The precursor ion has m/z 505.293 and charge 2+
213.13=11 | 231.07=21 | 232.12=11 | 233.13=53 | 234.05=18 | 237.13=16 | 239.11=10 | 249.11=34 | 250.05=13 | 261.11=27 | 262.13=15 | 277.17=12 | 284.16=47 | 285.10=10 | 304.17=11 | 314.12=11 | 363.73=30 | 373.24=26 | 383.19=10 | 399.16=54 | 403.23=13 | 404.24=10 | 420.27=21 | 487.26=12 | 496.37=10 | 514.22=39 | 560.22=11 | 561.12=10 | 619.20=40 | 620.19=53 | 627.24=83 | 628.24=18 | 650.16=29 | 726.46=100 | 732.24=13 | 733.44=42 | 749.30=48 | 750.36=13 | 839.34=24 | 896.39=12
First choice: GLIVLDHSR (firm)
Source protein: Putative triphosphatase YjbK (yjbK, O31609) | Taxon: Bacillus subtilis | Precursor neutral mass: 1008.571 Da | Order not fixed by the main ion series: G1-L2, S8-R9
Peaks accounted for:
262.13 y2
284.16 b3
314.12 y5++
363.73 y6++
383.19 b4
399.16 y3
420.27 y7++
514.22 y4
627.24 y5
628.24 y5 iso1
726.46 y6
839.34 y7

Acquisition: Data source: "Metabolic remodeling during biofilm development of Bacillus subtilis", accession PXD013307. The sample analysed here came from Bacillus subtilis subsp. subtilis NCIB 3610 = ATCC 6051 = DSM 10. The sample: strain: NCIB 3610; material: pellicle biofilm cells; time: 32 h. The enzyme used for digestion was trypsin. Method used for fragmentation: HCD. The fragment scans are low resolution (about ±0.5 m/z).